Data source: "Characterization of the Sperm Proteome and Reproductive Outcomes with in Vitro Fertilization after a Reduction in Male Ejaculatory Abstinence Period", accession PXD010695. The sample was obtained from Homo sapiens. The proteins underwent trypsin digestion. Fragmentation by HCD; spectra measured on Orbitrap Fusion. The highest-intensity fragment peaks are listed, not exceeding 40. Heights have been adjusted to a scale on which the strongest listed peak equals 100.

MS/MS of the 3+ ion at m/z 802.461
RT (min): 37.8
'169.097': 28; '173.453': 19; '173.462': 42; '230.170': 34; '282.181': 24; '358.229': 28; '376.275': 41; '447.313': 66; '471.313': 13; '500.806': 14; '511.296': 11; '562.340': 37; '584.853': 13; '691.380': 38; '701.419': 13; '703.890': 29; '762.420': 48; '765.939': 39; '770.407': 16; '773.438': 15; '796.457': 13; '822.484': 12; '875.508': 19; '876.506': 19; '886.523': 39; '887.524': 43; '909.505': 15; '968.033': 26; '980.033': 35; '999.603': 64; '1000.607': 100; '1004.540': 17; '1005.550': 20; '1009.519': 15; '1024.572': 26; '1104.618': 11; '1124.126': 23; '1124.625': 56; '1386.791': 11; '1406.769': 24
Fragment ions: y1 +K(tmt) 376.275 | y2 +A 447.313 | y3 +D 562.340 | y4 +E 691.380 | y5 +A 762.420 | y6 +L 875.508 | y11 1406.769 | y11^2+ 703.890 | y16^2+ 968.033 | y17^2+ +L 1024.572 | b1 +(tmt)-Q 358.229 | b2 +L 471.313 | b5 +SQS 773.438 | b6 +L 886.523 | b7 +L 999.603 | prec-H2O^3+ 796.457 | int. PA 169.097 | int. LPA 282.181 | tag ion 230.170 | y6 isotope 876.506 | b6 isotope 887.524
Peptide: (tmt)-QLSQSLLPAIVELAEDAK(tmt) with a sodium ion in place of a proton (+21.982 Da); the site is not settled
Conf.: 90%
Precursor neutral mass: 2404.361 Da